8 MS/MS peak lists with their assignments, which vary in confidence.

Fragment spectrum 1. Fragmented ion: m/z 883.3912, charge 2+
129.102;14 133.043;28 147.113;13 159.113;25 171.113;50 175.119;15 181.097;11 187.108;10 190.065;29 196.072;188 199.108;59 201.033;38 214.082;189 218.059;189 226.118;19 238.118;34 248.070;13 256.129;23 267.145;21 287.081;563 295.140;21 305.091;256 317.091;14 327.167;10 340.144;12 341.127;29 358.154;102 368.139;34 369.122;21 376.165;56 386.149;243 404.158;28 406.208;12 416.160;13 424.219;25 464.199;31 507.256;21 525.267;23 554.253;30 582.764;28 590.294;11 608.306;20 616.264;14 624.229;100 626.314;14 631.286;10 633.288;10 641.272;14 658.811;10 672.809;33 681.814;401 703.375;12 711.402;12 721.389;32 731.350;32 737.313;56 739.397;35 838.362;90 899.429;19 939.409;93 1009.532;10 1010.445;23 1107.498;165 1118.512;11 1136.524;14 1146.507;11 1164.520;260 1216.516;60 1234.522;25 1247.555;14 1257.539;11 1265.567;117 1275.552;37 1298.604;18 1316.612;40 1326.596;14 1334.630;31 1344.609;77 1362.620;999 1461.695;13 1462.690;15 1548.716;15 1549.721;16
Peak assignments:
m/z 147.113: y1
m/z 464.199: y4
m/z 624.229: y5
m/z 737.313: y6
m/z 838.362: y7
m/z 939.409: y8
m/z 1010.445: y9
m/z 1107.498: y10
m/z 554.253: y10^2
m/z 1164.520: y11
m/z 582.764: y11^2
m/z 1265.567: y12
m/z 633.288: y12^2
m/z 1362.620: y13
m/z 681.814: y13^2
m/z 1461.695: y14
m/z 731.350: y14^2
m/z 1548.716: y15
m/z 218.059: b2
m/z 305.091: b3
m/z 404.158: b4
m/z 129.102: y1-H2O
m/z 1146.507: y11-H2O
m/z 1247.555: y12-H2O
m/z 1344.609: y13-H2O
m/z 672.809: y13-H2O^2
m/z 287.081: b3-H2O
m/z 386.149: b4-H2O
m/z 641.272: b7-H2O
m/z 190.065: a2
m/z 376.165: a4
m/z 159.113: internal SV-CO
m/z 171.113: internal PT-CO
m/z 181.097: internal PT-H2O
m/z 187.108: internal SV
m/z 199.108: internal PT
m/z 226.118: internal GPA
m/z 238.118: internal PTG-H2O
m/z 248.070: internal C[Carbamidomethyl]S
m/z 256.129: internal PTG
m/z 327.167: internal TGPA
m/z 424.219: internal PTGPA
m/z 525.267: internal PTGPAT
m/z 133.043: immonium C(cam)
m/z 1462.690: y14 13C
m/z 1549.721: y15 13C
Rank 1: GC[Carbamidomethyl]SVPTGPATTIC[Carbamidomethyl]S[Formyl]SDK
ID confidence: toss-up, 45%
Also possible: GC[Carbamidomethyl]SVPTGPATTIC[Carbamidomethyl]SS[Formyl]DK (toss-up, 45%)
The doubt is over which residue is modified.

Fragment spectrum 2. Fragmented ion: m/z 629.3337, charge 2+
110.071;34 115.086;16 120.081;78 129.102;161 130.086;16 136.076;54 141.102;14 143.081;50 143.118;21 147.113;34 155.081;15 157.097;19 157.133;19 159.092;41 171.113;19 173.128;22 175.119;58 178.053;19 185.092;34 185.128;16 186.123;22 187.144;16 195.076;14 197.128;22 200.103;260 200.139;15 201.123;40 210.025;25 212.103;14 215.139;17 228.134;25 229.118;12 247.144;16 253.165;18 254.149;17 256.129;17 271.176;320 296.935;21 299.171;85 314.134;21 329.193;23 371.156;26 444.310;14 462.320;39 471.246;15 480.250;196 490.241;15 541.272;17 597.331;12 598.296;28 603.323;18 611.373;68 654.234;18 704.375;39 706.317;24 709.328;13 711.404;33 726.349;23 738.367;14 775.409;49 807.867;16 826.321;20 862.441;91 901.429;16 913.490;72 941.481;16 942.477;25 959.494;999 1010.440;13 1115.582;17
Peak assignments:
m/z 175.119: y1
m/z 490.241: y3
m/z 603.323: y4
m/z 704.375: y5
m/z 775.409: y6
m/z 862.441: y7
m/z 959.494: y8
m/z 480.250: y8^2
m/z 1115.582: y10
m/z 143.081: b2
m/z 200.103: b3
m/z 299.171: b4
m/z 941.481: y8-H2O
m/z 471.246: y8-H2O^2
m/z 115.086: a2
m/z 271.176: a4
m/z 129.102: internal GV-CO
m/z 157.097: internal GV
m/z 185.092: internal PS
m/z 187.144: internal TI-CO
m/z 197.128: internal VP
m/z 215.139: internal TI
m/z 228.134: internal AGV
m/z 254.149: internal GVP
m/z 256.129: internal PSA
m/z 159.092: immonium W
Rank 1: AAGVPSATIT[Formyl]WR
ID confidence: very likely, 85%
Elemental formula: C56H88N16O17; Calculated monoisotopic mass: 1256.6513 Da; Bonds covered: 9 of 11

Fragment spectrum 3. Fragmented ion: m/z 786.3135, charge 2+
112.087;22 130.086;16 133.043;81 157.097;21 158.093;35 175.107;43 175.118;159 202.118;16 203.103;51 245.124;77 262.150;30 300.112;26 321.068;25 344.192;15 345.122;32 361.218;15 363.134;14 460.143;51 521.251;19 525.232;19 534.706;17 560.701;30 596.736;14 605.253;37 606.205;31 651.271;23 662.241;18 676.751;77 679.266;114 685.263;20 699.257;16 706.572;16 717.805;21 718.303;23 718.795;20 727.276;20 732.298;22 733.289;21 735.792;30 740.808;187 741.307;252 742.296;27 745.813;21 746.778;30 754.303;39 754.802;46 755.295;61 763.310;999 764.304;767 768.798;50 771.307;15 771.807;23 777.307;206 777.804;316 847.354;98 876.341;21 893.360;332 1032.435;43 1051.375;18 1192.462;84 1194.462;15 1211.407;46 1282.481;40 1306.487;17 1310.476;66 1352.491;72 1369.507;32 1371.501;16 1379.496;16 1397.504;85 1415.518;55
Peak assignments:
m/z 175.118: y1
m/z 262.150: y2
m/z 361.218: y3
m/z 521.251: y4
m/z 893.360: y7
m/z 525.232: y8^2
m/z 605.253: y9^2
m/z 685.263: y10^2
m/z 735.792: y11^2
m/z 203.103: b2
m/z 363.134: b3
m/z 679.266: b5
m/z 1051.375: b8
m/z 1211.407: b9
m/z 606.205: b9^2
m/z 1310.476: b10
m/z 1397.504: b11
m/z 699.257: b11^2
m/z 158.093: y1-NH3
m/z 245.124: y2-NH3
m/z 344.192: y3-NH3
m/z 876.341: y7-NH3
m/z 1032.435: y8-NH3
m/z 1192.462: y9-NH3
m/z 596.736: y9-NH3^2
m/z 1352.491: y10-NH3
m/z 676.751: y10-NH3^2
m/z 727.276: y11-NH3^2
m/z 345.122: b3-H2O
m/z 662.241: b5-NH3
m/z 1379.496: b11-H2O
m/z 175.107: a2
m/z 651.271: a5
m/z 1282.481: a10
m/z 1369.507: a11
m/z 777.307: precursor-H2O^2
m/z 777.804: precursor-NH3^2
m/z 321.068: internal C[Carbamidomethyl]C[Carbamidomethyl]
m/z 112.087: immonium R-NH3
m/z 133.043: immonium C(cam)
Rank 1: TTC[Carbamidomethyl]C[Carbamidomethyl]RPS[Formyl]C[Carbamidomethyl]C[Carbamidomethyl]VSR
ID confidence: very likely, 90%
Elemental formula: C57H98N22O22S4; Calculated monoisotopic mass: 1570.6109 Da; Bonds covered: 9 of 11

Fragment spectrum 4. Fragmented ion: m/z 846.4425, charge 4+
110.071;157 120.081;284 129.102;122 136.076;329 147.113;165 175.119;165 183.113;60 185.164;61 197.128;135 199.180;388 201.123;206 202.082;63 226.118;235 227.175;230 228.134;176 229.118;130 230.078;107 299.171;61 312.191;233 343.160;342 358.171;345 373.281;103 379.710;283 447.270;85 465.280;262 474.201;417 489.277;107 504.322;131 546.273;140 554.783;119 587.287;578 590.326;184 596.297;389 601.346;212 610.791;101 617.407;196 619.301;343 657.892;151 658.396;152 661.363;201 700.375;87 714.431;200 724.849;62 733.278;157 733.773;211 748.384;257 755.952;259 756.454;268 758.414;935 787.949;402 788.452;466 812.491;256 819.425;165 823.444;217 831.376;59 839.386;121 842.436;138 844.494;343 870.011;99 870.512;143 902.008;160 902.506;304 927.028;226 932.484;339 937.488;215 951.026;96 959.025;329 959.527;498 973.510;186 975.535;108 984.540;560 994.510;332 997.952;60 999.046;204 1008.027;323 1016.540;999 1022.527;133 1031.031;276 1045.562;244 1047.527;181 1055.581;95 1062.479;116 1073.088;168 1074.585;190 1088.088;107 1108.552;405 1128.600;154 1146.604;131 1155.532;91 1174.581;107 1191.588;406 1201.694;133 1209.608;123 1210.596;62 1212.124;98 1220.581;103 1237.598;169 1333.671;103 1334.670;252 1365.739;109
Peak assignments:
m/z 175.119: y1
m/z 489.277: y4
m/z 590.326: y5
m/z 661.363: y6
m/z 758.414: y7
m/z 379.710: y7^2
m/z 932.484: y9
m/z 1045.562: y10
m/z 1031.031: y18^2
m/z 227.175: b2
m/z 465.280: b4
m/z 823.444: b7
m/z 937.488: b8
m/z 994.510: b9
m/z 1108.552: b10
m/z 554.783: b10^2
m/z 1209.608: b11
m/z 1022.527: y18-NH3^2
m/z 447.270: b4-H2O
m/z 1191.588: b11-H2O
m/z 596.297: b11-H2O^2
m/z 199.180: a2
m/z 343.160: internal LDN
m/z 110.071: immonium H
m/z 120.081: immonium F
Rank 1: IITHPNFNGNTLDNDIM[Oxidation]LIK[Carbamidomethyl]LSSPATLNSR
ID confidence: likely, 70%

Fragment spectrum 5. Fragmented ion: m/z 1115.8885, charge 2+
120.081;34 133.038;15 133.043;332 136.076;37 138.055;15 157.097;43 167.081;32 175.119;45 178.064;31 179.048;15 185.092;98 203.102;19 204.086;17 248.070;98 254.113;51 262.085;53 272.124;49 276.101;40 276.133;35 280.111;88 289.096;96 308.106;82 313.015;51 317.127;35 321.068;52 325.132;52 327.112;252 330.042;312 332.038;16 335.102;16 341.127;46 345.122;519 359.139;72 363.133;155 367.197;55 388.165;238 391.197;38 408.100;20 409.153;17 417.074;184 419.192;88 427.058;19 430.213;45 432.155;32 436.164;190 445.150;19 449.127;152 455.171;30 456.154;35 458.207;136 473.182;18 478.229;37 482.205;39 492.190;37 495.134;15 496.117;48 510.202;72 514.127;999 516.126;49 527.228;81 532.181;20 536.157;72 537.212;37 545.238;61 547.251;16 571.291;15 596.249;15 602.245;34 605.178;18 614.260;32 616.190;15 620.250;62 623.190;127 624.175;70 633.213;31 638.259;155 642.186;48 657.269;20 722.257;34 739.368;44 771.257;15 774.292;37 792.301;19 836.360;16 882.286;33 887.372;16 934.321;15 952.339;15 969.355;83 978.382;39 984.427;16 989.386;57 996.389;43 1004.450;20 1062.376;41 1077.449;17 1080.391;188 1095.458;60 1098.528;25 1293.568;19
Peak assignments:
m/z 179.048: y1
m/z 330.042: y2
m/z 417.074: y3
m/z 514.127: y4
m/z 642.186: y5
m/z 203.102: b2
m/z 363.133: b3
m/z 510.202: b4
m/z 638.259: b5
m/z 836.360: b7
m/z 996.389: b8
m/z 1095.458: b9
m/z 496.117: y4-H2O
m/z 624.175: y5-H2O
m/z 185.092: b2-H2O
m/z 345.122: b3-H2O
m/z 492.190: b4-H2O
m/z 620.250: b5-H2O
m/z 978.382: b8-H2O
m/z 1077.449: b9-H2O
m/z 482.205: a4
m/z 248.070: internal SC[Carbamidomethyl]
m/z 262.085: internal TC[Carbamidomethyl]
m/z 276.133: internal FQ
m/z 280.111: internal C[Carbamidomethyl]F-CO
m/z 289.096: internal C[Carbamidomethyl]Q
m/z 308.106: internal C[Carbamidomethyl]F
m/z 321.068: internal C[Carbamidomethyl]C[Carbamidomethyl]
m/z 335.102: internal SSC[Carbamidomethyl]
m/z 341.127: internal PTC[Carbamidomethyl]-H2O
m/z 359.139: internal PTC[Carbamidomethyl]
m/z 408.100: internal SC[Carbamidomethyl]C[Carbamidomethyl]
m/z 409.153: internal TC[Carbamidomethyl]F
m/z 436.164: internal C[Carbamidomethyl]FQ
m/z 449.127: internal C[Carbamidomethyl]C[Carbamidomethyl]Q
m/z 458.207: internal PTC[Carbamidomethyl]V
m/z 473.182: internal C[Carbamidomethyl]QPS
m/z 495.134: internal SSC[Carbamidomethyl]C[Carbamidomethyl]
m/z 536.157: internal SC[Carbamidomethyl]C[Carbamidomethyl]Q
m/z 537.212: internal TC[Carbamidomethyl]FQ
m/z 545.238: internal PTC[Carbamidomethyl]VS
m/z 120.081: immonium F
m/z 133.043: immonium C(cam)
Rank 1: TTC[Carbamidomethyl]FQPTC[Carbamidomethyl]VSSC[Carbamidomethyl]C[Carbamidomethyl]QPSC[Trioxidation]C[Carbamidomethyl]
ID confidence: very likely, 90%
Elemental formula: C83H131N25O35S6; Calculated monoisotopic mass: 2229.7564 Da; Bonds covered: 12 of 17

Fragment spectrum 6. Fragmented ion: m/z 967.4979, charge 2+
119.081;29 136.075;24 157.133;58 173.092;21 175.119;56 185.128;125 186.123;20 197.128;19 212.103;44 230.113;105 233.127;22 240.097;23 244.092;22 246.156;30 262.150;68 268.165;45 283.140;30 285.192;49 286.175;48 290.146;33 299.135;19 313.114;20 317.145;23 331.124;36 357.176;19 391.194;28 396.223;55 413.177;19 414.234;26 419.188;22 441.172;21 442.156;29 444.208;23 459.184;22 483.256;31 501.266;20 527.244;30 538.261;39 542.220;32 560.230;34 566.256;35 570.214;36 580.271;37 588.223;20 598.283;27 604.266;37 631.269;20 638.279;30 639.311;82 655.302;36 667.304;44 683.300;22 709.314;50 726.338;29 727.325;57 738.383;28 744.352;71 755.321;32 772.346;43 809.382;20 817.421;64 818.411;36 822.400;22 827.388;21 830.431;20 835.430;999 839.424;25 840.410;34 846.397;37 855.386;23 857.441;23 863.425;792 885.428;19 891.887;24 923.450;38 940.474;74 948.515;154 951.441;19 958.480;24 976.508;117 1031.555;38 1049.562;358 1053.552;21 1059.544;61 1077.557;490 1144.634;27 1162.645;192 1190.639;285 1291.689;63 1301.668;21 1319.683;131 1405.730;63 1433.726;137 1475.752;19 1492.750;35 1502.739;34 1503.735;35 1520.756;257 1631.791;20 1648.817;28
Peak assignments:
m/z 175.119: y1
m/z 290.146: y2
m/z 419.188: y3
m/z 566.256: y4
m/z 667.304: y5
m/z 863.425: y7
m/z 976.508: y8
m/z 1077.557: y9
m/z 1190.639: y10
m/z 1319.683: y11
m/z 1433.726: y12
m/z 1520.756: y13
m/z 1648.817: y14
m/z 185.128: b2
m/z 286.175: b3
m/z 414.234: b4
m/z 501.266: b5
m/z 744.352: b7
m/z 857.441: b8
m/z 958.480: b9
m/z 846.397: y7-NH3
m/z 1059.544: y9-H2O
m/z 1301.668: y11-H2O
m/z 1502.739: y13-H2O
m/z 1503.735: y13-NH3
m/z 1631.791: y14-NH3
m/z 268.165: b3-H2O
m/z 396.223: b4-H2O
m/z 483.256: b5-H2O
m/z 598.283: b6-NH3
m/z 726.338: b7-H2O
m/z 727.325: b7-NH3
m/z 839.424: b8-H2O
m/z 840.410: b8-NH3
m/z 940.474: b9-H2O
m/z 1053.552: b10-H2O
m/z 157.133: a2
m/z 173.092: internal AT
m/z 197.128: internal PV
m/z 212.103: internal TQ-H2O
m/z 230.113: internal TQ
m/z 244.092: internal NE
m/z 299.135: internal TQS-H2O
m/z 313.114: internal SNE-H2O
m/z 317.145: internal TQS
m/z 331.124: internal SNE
m/z 357.176: internal NEI
m/z 444.208: internal SNEI
m/z 459.184: internal QSNE
Rank 1: LATQSNEITIPVTFES[Formyl]R
ID confidence: toss-up, 40%
Also possible: LATQSNEITIPVT[Formyl]FESR (toss-up, 40%)
The doubt is over which residue is modified.

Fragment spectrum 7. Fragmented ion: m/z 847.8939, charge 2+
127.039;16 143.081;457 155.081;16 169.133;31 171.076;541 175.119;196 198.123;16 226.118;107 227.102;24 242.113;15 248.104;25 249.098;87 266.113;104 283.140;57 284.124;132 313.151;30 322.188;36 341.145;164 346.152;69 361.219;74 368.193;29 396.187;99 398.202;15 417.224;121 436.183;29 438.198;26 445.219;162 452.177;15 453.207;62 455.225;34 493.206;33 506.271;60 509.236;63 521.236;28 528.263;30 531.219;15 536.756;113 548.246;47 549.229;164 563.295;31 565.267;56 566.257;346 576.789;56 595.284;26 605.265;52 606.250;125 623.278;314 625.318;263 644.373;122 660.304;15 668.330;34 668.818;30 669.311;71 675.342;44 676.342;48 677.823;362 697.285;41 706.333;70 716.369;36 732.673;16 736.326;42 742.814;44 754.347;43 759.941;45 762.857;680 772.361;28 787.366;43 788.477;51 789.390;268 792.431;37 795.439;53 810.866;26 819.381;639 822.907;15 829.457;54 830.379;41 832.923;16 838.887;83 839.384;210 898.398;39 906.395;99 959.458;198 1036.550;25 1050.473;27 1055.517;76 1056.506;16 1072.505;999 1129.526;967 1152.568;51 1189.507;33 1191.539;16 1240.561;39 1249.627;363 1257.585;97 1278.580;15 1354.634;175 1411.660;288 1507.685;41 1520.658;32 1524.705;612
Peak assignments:
m/z 175.119: y1
m/z 322.188: y2
m/z 506.271: y4
m/z 563.295: y5
m/z 676.342: y6
m/z 789.390: y7
m/z 959.458: y9
m/z 1072.505: y10
m/z 536.756: y10^2
m/z 1129.526: y11
m/z 565.267: y11^2
m/z 1257.585: y12
m/z 1354.634: y13
m/z 677.823: y13^2
m/z 1411.660: y14
m/z 706.333: y14^2
m/z 1524.705: y15
m/z 762.857: y15^2
m/z 819.381: y16^2
m/z 171.076: b2
m/z 284.124: b3
m/z 341.145: b4
m/z 438.198: b5
m/z 566.257: b6
m/z 623.278: b7
m/z 736.326: b8
m/z 906.395: b10
m/z 1189.507: b13
m/z 1520.658: b16
m/z 772.361: y7-NH3
m/z 1240.561: y12-NH3
m/z 668.818: y13-H2O^2
m/z 669.311: y13-NH3^2
m/z 1507.685: y15-NH3
m/z 754.347: y15-NH3^2
m/z 810.866: y16-NH3^2
m/z 266.113: b3-H2O
m/z 548.246: b6-H2O
m/z 549.229: b6-NH3
m/z 605.265: b7-H2O
m/z 606.250: b7-NH3
m/z 143.081: a2
m/z 313.151: a4
m/z 595.284: a7
m/z 838.887: precursor-H2O^2
m/z 839.384: precursor-NH3^2
m/z 155.081: internal GP
m/z 198.123: internal PQ-CO
m/z 226.118: internal PQ
m/z 227.102: internal P[Oxidation]P[Oxidation]
m/z 242.113: internal GPS
m/z 283.140: internal GPQ
m/z 396.187: internal P[Oxidation]GPQ
m/z 453.207: internal P[Oxidation]GPQG
m/z 509.236: internal P[Oxidation]P[Oxidation]GPQ
Rank 1: GP[Oxidation]P[Oxidation]GPQGP[Oxidation]P[Oxidation]GP[Oxidation]P[Oxidation]GPSFR
ID confidence: likely, 75%

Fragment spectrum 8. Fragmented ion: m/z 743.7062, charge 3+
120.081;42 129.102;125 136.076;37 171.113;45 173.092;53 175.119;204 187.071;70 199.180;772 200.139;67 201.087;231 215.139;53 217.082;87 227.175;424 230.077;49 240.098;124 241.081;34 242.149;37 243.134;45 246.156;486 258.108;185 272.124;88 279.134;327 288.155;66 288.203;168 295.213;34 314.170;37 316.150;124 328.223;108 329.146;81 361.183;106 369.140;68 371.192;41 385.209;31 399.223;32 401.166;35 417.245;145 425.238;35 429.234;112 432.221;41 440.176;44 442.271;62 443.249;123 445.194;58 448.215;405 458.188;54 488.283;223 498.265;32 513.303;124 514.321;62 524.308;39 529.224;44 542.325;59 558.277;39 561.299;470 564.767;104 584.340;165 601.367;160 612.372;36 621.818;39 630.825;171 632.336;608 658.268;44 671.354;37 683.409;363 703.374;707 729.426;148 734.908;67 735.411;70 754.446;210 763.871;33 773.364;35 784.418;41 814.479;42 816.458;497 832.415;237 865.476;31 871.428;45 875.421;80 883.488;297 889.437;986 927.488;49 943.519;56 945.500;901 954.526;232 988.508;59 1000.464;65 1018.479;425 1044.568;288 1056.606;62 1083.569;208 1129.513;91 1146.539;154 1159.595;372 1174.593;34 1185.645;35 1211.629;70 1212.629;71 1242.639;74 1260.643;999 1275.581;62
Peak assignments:
m/z 175.119: y1
m/z 246.156: y2
m/z 361.183: y3
m/z 448.215: y4
m/z 561.299: y5
m/z 632.336: y6
m/z 703.374: y7
m/z 832.415: y8
m/z 889.437: y9
m/z 1018.479: y10
m/z 1146.539: y11
m/z 1275.581: y12
m/z 200.139: b2
m/z 442.271: b4
m/z 513.303: b5
m/z 584.340: b6
m/z 683.409: b7
m/z 754.446: b8
m/z 883.488: b9
m/z 954.526: b10
m/z 1083.569: b11
m/z 1211.629: b12
m/z 763.871: b15^2
m/z 871.428: y9-H2O
m/z 1000.464: y10-H2O
m/z 1129.513: y11-NH3
m/z 564.767: y11-H2O^2
m/z 295.213: b3-H2O
m/z 425.238: b4-NH3
m/z 865.476: b9-H2O
m/z 171.113: internal AV
m/z 173.092: internal EA-CO
m/z 187.071: internal Q[Deamidated]G
m/z 201.087: internal EA
m/z 215.139: internal LE-CO
m/z 240.098: internal EQ-H2O
m/z 242.149: internal AAV
m/z 243.134: internal LE
m/z 258.108: internal EQ
m/z 272.124: internal EAA
m/z 314.170: internal LEA
m/z 316.150: internal LSD
m/z 329.146: internal AEQ
m/z 371.192: internal EAAV
m/z 385.209: internal LEAA
m/z 401.166: internal AEAE
m/z 458.188: internal EAEQ
m/z 1212.629: b12 13C
Rank 1: AKLEAAVAEAEQQ[Deamidated]GEAALSDAR
ID confidence: near certain, 99%
Elemental formula: C92H153N27O37; Calculated monoisotopic mass: 2228.0921 Da; Bonds covered: 19 of 21

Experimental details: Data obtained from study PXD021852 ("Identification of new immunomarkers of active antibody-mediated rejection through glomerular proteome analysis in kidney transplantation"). The sample was prepared from Homo sapiens. The peptides result from digestion with trypsin. The experiment used Orbitrap Fusion Lumos as its mass spectrometer.